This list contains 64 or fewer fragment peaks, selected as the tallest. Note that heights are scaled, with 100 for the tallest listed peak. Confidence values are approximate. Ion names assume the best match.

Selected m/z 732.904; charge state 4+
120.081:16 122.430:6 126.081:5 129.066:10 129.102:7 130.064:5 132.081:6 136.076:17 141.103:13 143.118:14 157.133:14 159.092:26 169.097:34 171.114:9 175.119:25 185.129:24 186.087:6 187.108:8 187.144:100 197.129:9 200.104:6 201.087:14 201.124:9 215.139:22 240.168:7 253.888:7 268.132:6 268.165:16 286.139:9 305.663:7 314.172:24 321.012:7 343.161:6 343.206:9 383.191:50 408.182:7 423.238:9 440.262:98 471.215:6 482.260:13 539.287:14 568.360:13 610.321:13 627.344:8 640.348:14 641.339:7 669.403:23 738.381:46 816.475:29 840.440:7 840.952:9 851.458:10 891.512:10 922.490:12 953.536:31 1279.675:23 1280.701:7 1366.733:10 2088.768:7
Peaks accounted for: y1 at 175.119; y3 at 343.206; y4 at 440.262; y5 at 568.360; y6 at 669.403; y7 at 816.475; y8 at 953.536; y11 at 1279.675; y11(2+) at 640.348; y12 at 1366.733; y15(2+) at 840.440; b2 at 215.139; y4-17 at 423.238; b2-18 at 197.129; a2 at 187.144; int(GA) at 129.066; int(PA-28) at 141.103; int(AV-28) at 143.118; int(LA-28) at 157.133; int(PA) at 169.097; int(AV) at 171.114; int(LA) at 185.129; int(AQ) at 200.104; int(AE) at 201.087; int(LS) at 201.124; int(PAV) at 268.165; int(AVD) at 286.139; int(VDV) at 314.172; int(DVGA) at 343.161; int(PAVD) at 383.191; int(PAVDV) at 482.260; int(PAVDVG) at 539.287; Imm-F at 120.081
Proposed peptide: TLPAVDVGAQLALAELSPTQHFTKPPAR
Confidence: highly likely, 90%
Next best: none
Calculated monoisotopic mass: 2927.5869 Da
Bond coverage: 11 of 27
Neutral mass: 2927.587 Da
Order taken from the database: T1-L2, P3-L13, A14-L16, P18-Q20, P26-A27

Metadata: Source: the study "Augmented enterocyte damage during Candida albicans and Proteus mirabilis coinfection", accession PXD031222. Species in the dataset: Candida albicans and Proteus mirabilis HI4320. Sample conditions: strain: HI4320; medium: KBM cell culture medium; treatment: none (unconditioned medium); time: 5 h. The proteins had been digested by trypsin. What were the spectra measured on? Q Exactive HF.